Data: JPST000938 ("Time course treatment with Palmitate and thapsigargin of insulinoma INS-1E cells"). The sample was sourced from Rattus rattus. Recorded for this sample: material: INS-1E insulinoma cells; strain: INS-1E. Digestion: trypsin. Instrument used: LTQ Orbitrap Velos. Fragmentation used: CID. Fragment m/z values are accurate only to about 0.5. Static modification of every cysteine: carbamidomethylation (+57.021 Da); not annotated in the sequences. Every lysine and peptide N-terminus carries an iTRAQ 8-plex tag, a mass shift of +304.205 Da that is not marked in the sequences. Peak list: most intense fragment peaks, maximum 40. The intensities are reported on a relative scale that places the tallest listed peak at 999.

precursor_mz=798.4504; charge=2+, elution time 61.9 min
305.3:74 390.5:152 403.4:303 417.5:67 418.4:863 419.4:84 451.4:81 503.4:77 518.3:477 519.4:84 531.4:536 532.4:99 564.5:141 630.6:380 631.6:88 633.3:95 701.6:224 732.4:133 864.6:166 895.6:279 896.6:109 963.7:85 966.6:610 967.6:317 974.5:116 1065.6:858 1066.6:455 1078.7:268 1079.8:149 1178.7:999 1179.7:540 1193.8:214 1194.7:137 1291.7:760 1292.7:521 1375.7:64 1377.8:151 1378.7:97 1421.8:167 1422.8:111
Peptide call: LIVAYVDDLDR
Estimated confidence: 99%
Alternatives: nothing close
Mods: only the fixed ones
Elemental formula: C65[13C]7H118N17[15N]O22
Calculated mass: 1594.8873 Da
Protein: Transcription elongation regulator 1 (Tcerg1, A0ABK0LU61)
Protein positions: 1081-1091
Precursor neutral mass: 1594.886 Da
Residues the ladder does not order: L9-D10
Matched peaks: y10 (1178.7), b1 (418.4), y9 (1065.6), y8 (966.6), y10 13C (1179.7), b2 (531.4), y4 (518.3), y9 13C (1066.6), b3 (630.6), y8 13C (967.6), y3 (403.4), y7 (895.6), b7 (1078.7), b4 (701.6), b8 (1193.8), b10 (1421.8), b5 (864.6), a1 (390.5), b7 13C (1079.8), b8 13C (1194.7), y6 (732.4), b10 13C (1422.8), y7 13C (896.6), b2 13C (532.4), y5 (633.3), b3 13C (631.6), b6 (963.7), b1 13C (419.4), y4 13C (519.4), a2 (503.4)